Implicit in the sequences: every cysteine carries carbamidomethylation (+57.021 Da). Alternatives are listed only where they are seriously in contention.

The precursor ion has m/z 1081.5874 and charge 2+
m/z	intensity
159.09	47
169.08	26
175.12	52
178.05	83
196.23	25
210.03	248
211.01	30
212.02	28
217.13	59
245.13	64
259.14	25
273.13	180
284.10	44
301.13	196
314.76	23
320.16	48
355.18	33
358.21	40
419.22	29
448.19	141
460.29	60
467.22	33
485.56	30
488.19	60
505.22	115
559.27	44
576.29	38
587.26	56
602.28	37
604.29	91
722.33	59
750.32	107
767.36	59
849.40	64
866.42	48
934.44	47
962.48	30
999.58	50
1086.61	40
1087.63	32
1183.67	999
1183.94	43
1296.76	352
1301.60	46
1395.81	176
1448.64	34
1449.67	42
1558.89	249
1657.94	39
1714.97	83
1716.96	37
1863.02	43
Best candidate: NWFGVYVLPSPTIVESVVR
ID confidence: 0.99
Alternatives: none close
PTMs: none; Explained intensity: 73%; Source protein: Uncharacterized protein (LtaPh_2719700, A0A640KKQ5); Organism: Leishmania tarentolae
Peak assignments: 1183.67: y(11), 1296.76: y(12), 1558.89: y(14), 301.13: b(2), 273.13: a(2), 1395.81: y(13), 448.19: b(3), 505.22: b(4), 750.32: b(6)-NH3, 604.29: b(5), 1714.97: y(16), 849.40: b(7)-NH3, 488.19: b(4)-NH3, 460.29: y(4), 767.36: b(6), 587.26: b(5)-NH3, 175.12: y(1), 999.58: y(9), 320.16: int GVY, 866.42: b(7), 159.09: imm W, 284.10: b(2)-NH3, 1086.61: y(10), 1657.94: y(15), 576.29: a(5), 962.48: b(8)-NH3

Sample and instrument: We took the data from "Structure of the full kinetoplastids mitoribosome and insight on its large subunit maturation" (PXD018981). Species listed for the study: Leishmania tarentolae and Trypanosoma cruzi cruzi. The sample was digested using trypsin. The instrument was Q Exactive, and the fragmentation method was HCD.